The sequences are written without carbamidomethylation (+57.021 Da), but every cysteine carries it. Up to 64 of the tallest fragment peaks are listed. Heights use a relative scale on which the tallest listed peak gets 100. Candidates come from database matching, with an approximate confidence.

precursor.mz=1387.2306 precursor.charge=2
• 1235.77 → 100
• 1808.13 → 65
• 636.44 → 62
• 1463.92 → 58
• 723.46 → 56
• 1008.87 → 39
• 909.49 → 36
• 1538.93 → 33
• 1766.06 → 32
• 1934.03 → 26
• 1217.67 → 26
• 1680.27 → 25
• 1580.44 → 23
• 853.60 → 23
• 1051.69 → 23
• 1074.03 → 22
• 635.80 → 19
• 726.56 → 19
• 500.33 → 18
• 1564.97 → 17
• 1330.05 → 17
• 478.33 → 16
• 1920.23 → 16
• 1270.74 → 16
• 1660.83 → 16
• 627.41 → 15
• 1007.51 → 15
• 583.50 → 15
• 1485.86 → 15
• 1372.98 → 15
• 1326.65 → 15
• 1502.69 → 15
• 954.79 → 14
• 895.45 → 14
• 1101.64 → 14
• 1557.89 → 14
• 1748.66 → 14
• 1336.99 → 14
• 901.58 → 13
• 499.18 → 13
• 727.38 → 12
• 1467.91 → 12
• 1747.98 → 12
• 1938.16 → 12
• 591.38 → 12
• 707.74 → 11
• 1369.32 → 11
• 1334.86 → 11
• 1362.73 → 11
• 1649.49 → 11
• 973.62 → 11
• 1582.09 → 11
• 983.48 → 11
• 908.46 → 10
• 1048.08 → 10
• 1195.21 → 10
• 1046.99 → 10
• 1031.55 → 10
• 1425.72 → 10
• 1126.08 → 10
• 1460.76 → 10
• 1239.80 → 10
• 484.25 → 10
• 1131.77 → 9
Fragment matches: y5+ 636.44, y6+ +S 723.46, y7+ +W 909.49, y8+ +V 1008.87, y10+ +NI 1235.77, y11+ +V 1334.86, y12+ +E 1463.92, y13+ +T 1564.97, y15+ +QD 1808.13, y20++ 1195.21, y23++ +VLA 1336.99, b6+ 627.41, b8+ +PE 853.60, b14+ 1538.93, b16+ +NI 1766.06, b16-H2O+ 1747.98
Potential peptides:
#1 TVLAEIPEIQDTEVNIVWSPPWTK(+8.01) (0.99)
Mods: a heavy SILAC label on K24 | Theoretical neutral mass: 2772.4465 Da | Intensity explained: 46% | Bond coverage: 13 of 23 | From protein: MIP18 family-like domain-containing protein (NWMN_0843, A0A0H3KBT0) | Protein positions: 68-91

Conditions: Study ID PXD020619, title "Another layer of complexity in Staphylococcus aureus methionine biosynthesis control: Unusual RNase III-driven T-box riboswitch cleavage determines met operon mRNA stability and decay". Organism(s): Staphylococcus aureus subsp. aureus str. Newman. Sample details: strain: Newman; material: cells; medium: chemically defined medium without methionine; treatment: methionine addition after methionine deprivation; dose: 10 mM methionine. The proteins underwent trypsin digestion. Fragment masses are of low resolution, good to about 0.5 m/z.